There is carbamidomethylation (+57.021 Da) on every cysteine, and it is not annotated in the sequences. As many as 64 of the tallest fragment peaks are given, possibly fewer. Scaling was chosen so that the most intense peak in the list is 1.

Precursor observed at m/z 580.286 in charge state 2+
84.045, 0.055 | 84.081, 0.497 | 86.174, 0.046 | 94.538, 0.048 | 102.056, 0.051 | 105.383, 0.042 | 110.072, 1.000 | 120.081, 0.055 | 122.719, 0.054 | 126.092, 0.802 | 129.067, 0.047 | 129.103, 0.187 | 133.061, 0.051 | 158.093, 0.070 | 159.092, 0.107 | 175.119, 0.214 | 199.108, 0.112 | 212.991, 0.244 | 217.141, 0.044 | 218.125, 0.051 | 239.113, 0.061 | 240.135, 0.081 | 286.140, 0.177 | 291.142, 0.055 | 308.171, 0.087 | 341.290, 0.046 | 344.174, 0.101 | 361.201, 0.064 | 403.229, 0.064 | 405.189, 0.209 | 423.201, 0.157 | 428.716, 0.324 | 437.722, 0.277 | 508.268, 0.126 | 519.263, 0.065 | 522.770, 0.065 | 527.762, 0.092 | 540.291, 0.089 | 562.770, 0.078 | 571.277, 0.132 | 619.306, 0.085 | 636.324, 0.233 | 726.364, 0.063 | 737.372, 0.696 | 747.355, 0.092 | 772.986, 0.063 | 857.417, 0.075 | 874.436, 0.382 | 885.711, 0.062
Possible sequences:
1) DK[Acetyl]HTQFWR (0.99)
PTMs: acetylation on K2
Monoisotopic mass: 1158.5570 Da
Explained intensity: 70%
Backbone bonds with an ion: 7 of 7
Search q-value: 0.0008
Organism: Homo sapiens
Annotated peaks:
84.045, 0.055 = immonium Q-NH3 | 84.081, 0.497 = unknown | 86.174, 0.046 = unknown | 94.538, 0.048 = unknown | 102.056, 0.051 = unknown | 105.383, 0.042 = unknown | 110.072, 1.000 = immonium H | 120.081, 0.055 = immonium F | 122.719, 0.054 = unknown | 126.092, 0.802 = immonium K(ac)-NH3 | 129.067, 0.047 = unknown | 129.103, 0.187 = unknown | 133.061, 0.051 = unknown | 158.093, 0.070 = y1-NH3 | 159.092, 0.107 = immonium W | 175.119, 0.214 = y1 | 199.108, 0.112 = unknown | 212.991, 0.244 = unknown | 217.141, 0.044 = unknown | 218.125, 0.051 = unknown | 239.113, 0.061 = int. HT | 240.135, 0.081 = unknown | 286.140, 0.177 = b2 | 291.142, 0.055 = unknown | 308.171, 0.087 = int. K[Acetyl]H | 341.290, 0.046 = unknown | 344.174, 0.101 = y2-NH3 | 361.201, 0.064 = y2 | 403.229, 0.064 = unknown | 405.189, 0.209 = b3-H2O | 423.201, 0.157 = b3 | 428.716, 0.324 = y6-H2O++ | 437.722, 0.277 = y6++ | 508.268, 0.126 = y3 | 519.263, 0.065 = unknown | 522.770, 0.065 = y7++ | 527.762, 0.092 = unknown | 540.291, 0.089 = unknown | 562.770, 0.078 = unknown | 571.277, 0.132 = precursor-H2O++ | 619.306, 0.085 = y4-NH3 | 636.324, 0.233 = y4 | 726.364, 0.063 = unknown | 737.372, 0.696 = y5 | 747.355, 0.092 = unknown | 772.986, 0.063 = unknown | 857.417, 0.075 = y6-NH3 | 874.436, 0.382 = y6 | 885.711, 0.062 = unknown

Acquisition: The sample analysed here came from Homo sapiens. Experimental condition: strain: SGBS; material: differentiating adipocytes (cells); treatment: adipogenic differentiation; extract: acetyl-lysine immunoaffinity enriched peptides. The protein sample was treated with trypsin for digestion. The instrument was Q Exactive HF.